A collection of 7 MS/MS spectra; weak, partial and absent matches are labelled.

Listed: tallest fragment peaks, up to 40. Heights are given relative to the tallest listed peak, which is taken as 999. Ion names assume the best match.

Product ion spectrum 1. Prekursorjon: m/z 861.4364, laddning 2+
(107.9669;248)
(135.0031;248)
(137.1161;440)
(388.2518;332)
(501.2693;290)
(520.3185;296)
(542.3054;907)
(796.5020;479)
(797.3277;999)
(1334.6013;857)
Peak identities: y5 at 501.2693, y12 at 1334.6013, b3 +K[Label:13C(6)15N(2)]K[Label:13C(6)15N(2)]D at 388.2518, y1-H2O at 137.1161
Sequence: K[Label:13C(6)15N(2)]K[Label:13C(6)15N(2)]DPETYEVDSGTTK[Label:13C(6)15N(2)]
Estimated probability: 0.60
Alternatives: none

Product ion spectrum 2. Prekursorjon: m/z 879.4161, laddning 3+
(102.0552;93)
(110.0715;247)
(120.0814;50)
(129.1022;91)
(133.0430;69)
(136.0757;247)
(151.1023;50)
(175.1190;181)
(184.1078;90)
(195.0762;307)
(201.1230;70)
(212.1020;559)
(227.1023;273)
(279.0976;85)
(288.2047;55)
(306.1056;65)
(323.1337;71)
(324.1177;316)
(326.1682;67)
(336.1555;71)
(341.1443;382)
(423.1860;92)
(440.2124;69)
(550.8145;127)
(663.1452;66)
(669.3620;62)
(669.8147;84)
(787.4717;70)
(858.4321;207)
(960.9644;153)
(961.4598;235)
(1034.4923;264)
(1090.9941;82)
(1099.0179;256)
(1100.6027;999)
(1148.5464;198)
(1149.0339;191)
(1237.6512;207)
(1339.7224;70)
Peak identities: y1 +R at 175.1190, y2 +L at 288.2047, y6 at 787.4717, y9 +PSE at 1100.6027, y9 2+ at 550.8145, y10 +H at 1237.6512, y16 2+ at 960.9644, y17 2+ +F at 1034.4923, y18 2+ +E at 1099.0179, y19 2+ +V at 1148.5464, b2 +NP at 212.1020, b3 +E at 341.1443, b4 +V at 440.2124, b2-NH3 at 195.0762, b3-H2O at 323.1337, b3-NH3 at 324.1177, b4-NH3 at 423.1860, a2 at 184.1078, internal-PE at 227.1023, internal-PEV at 326.1682, Imm-E at 102.0552, Imm-H at 110.0715, Imm-F at 120.0814, Imm-C(cam) at 133.0430, Imm-Y at 136.0757, y16 2+ M+1 at 961.4598
Sequence: NPEVEFC[Carbamidomethyl]GYTTTHPSESK[Carbamidomethyl]INLR
Estimated probability: 0.30
Alternatives: NPEVEFC[Carbamidomethyl]GYTTTHPSE[Carbamidomethyl]SKINLR (0.05)

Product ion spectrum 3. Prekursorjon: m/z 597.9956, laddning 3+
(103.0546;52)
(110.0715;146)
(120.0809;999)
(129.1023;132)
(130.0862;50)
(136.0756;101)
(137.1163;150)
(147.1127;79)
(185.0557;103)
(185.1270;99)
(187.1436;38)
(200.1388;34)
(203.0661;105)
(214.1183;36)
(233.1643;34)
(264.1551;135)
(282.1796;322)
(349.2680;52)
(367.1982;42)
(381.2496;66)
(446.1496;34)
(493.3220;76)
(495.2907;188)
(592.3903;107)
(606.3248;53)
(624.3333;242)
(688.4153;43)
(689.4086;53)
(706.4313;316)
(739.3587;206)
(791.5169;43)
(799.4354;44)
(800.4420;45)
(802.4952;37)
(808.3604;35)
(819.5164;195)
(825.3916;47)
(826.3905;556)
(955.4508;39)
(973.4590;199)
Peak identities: y1 +R[Label:13C(6)15N(4)] at 185.1270, y2 +P at 282.1796, y3 +V at 381.2496, y4 +N at 495.2907, y5 +E at 624.3333, y6 +D at 739.3587, y7 +S at 826.3905, y8 +F at 973.4590, b3 +K[Label:13C(6)15N(2)]LV at 349.2680, b5 +GS at 493.3220, b6 +V at 592.3903, b7 +N at 706.4313, b8 +L at 819.5164, y5-H2O at 606.3248, y8-H2O at 955.4508, b7-H2O at 688.4153, b7-NH3 at 689.4086, b8-NH3 at 802.4952, a8 at 791.5169, internal-SD-H2O at 185.0557, internal-SD at 203.0661, internal-VN at 214.1183, internal-SDEN at 446.1496, Imm-F at 120.0809
Sequence: K[Label:13C(6)15N(2)]LVGSVNLFSDENVPR[Label:13C(6)15N(4)]
Estimated probability: 0.99
Alternatives: none
Mods: a heavy SILAC label on K1 and a heavy SILAC label on R16
Chemical formula: C66[13C]12H128N16[15N]6O25

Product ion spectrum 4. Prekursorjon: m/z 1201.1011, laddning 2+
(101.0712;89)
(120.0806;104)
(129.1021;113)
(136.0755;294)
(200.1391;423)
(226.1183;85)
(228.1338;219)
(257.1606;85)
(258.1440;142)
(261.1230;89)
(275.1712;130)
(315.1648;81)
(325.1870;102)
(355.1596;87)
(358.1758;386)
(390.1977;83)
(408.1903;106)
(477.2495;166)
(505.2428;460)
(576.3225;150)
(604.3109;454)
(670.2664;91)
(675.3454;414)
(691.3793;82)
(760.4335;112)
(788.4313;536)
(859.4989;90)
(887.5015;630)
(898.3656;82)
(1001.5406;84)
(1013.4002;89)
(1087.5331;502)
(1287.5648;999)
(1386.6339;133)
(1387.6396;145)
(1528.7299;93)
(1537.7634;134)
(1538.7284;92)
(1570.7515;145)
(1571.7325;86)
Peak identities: y2 +QK at 275.1712, y3 +D at 390.1977, y10 at 1287.5648, y11 +V at 1386.6339, y13 +AL at 1570.7515, y18 2+ at 1087.5331, b2 +NI at 228.1338, b3 +P at 325.1870, y1-H2O at 129.1021, y2-H2O at 257.1606, y2-NH3 at 258.1440, a2 at 200.1391, internal-PQE at 355.1596, internal-PPY at 358.1758, internal-PYF at 408.1903, internal-PPYF at 505.2428, internal-PPYFV at 604.3109, internal-PQEEE[Carbamidomethyl] at 670.2664, internal-PPYFVA at 675.3454, internal-PYFVAL at 691.3793, Imm-Q at 101.0712, Imm-F at 120.0806, Imm-Y at 136.0755, y11 M+1 at 1387.6396
Sequence: NIPPYFVALVPQEEE[Carbamidomethyl]LDDQK
Estimated probability: 0.10
Alternatives: NIPPYFVALVPQEEELD[Carbamidomethyl]DQK (0.10); NIPPYFVALVPQEE[Carbamidomethyl]ELDDQK (0.10); NIPPYFVALVPQE[Carbamidomethyl]EELDDQK (0.05)

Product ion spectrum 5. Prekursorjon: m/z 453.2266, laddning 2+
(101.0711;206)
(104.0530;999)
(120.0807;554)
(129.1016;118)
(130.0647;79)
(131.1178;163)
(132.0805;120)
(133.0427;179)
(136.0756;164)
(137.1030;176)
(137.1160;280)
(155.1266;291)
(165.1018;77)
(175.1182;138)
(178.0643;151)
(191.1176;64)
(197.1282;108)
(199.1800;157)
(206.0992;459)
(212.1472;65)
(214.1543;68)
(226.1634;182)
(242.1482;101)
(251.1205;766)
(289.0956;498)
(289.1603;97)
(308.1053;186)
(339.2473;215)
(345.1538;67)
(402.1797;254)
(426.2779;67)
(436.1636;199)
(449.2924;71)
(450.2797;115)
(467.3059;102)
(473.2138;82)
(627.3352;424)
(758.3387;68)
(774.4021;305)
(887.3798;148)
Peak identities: y1 +K[Label:13C(6)15N(2)] at 155.1266, y2 +A at 226.1634, y3 +L at 339.2473, y4 +Q at 467.3059, y5 +C[Carbamidomethyl] at 627.3352, y6 +F at 774.4021, y1-H2O at 137.1160, y4-H2O at 449.2924, y4-NH3 at 450.2797, a2 at 251.1205, internal-QL-CO at 214.1543, internal-QL at 242.1482, internal-C[Carbamidomethyl]Q at 289.0956, internal-FC[Carbamidomethyl] at 308.1053, internal-C[Carbamidomethyl]QL at 402.1797, internal-FC[Carbamidomethyl]Q at 436.1636, internal-C[Carbamidomethyl]QLA at 473.2138, Imm-Q at 101.0711, Imm-M at 104.0530, Imm-F at 120.0807, Imm-C(cam) at 133.0427
Sequence: MFC[Carbamidomethyl]QLAK[Label:13C(6)15N(2)]
Estimated probability: 0.99
Alternatives: none
Mods: carbamidomethylation on C3 and a heavy SILAC label on K7
Chemical formula: C33[13C]6H64N8[15N]2O10S2

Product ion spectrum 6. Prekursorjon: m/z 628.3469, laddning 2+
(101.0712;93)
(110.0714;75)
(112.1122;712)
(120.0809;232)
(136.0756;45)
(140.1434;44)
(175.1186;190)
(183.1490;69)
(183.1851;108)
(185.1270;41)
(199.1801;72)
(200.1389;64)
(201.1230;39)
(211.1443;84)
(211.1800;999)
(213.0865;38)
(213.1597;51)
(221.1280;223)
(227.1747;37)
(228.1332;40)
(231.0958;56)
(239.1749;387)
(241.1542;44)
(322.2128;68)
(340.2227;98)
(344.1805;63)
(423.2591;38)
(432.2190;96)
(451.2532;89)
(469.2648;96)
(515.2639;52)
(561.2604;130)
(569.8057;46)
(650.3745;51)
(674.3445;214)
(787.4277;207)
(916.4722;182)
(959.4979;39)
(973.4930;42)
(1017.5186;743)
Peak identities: y1 +R at 175.1186, y3 +QE at 432.2190, y4 +E at 561.2604, y5 +L at 674.3445, y6 +L at 787.4277, y7 +E at 916.4722, y8 +T at 1017.5186, b2 +[Delta:H(2)C(2)]-VL at 239.1749, b3 +T at 340.2227, b4 +E at 469.2648, b3-H2O at 322.2128, b4-H2O at 451.2532, a2 at 211.1800, internal-LL-CO at 199.1801, internal-TE-H2O at 213.0865, internal-LL at 227.1747, internal-TE at 231.0958, internal-LTE at 344.1805, Imm-Q at 101.0712
Sequence: [Delta:H(2)C(2)]-VLTELLEQER
Estimated probability: 0.75
Alternatives: none

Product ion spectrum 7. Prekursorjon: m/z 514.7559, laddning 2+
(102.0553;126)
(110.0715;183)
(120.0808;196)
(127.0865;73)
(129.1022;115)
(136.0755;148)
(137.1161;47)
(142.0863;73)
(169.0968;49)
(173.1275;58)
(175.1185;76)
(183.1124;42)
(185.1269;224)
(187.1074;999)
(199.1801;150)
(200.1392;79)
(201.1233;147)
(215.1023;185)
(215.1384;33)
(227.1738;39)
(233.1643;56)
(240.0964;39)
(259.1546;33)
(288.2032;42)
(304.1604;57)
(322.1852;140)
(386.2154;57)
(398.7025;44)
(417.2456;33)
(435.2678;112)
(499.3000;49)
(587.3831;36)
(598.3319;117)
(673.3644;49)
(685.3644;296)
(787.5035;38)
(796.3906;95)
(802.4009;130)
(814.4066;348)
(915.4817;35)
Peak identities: y1 +R[Label:13C(6)15N(4)] at 185.1269, y2 +H at 322.1852, y3 +I at 435.2678, y4 +Y at 598.3319, y5 +S at 685.3644, y6 +E at 814.4066, b2 +DV at 215.1023, y6-H2O at 796.3906, y6-H2O 2+ at 398.7025, a2 at 187.1074, Imm-E at 102.0553, Imm-H at 110.0715, Imm-Y at 136.0755
Sequence: DVESYIHR[Label:13C(6)15N(4)]
Estimated probability: 0.99
Alternatives: none
Mods: a heavy SILAC label on R8
Chemical formula: C38[13C]6H67N9[15N]4O15

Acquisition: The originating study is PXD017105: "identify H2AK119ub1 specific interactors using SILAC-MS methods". The sample derives from Homo sapiens. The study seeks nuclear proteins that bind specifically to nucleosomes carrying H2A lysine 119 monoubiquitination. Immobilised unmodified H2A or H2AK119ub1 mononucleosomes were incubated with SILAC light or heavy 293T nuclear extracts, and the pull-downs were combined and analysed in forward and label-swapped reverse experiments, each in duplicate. Sample conditions: strain: HEK293T; material: nuclear extract pull-down; extract: mononucleosome pull-down, in-gel digest; bait: H2AK119ub1 mononucleosome and unmodified H2A mononucleosome mixed. The enzyme used for digestion was trypsin. Instrument: Q Exactive (fragmentation by HCD).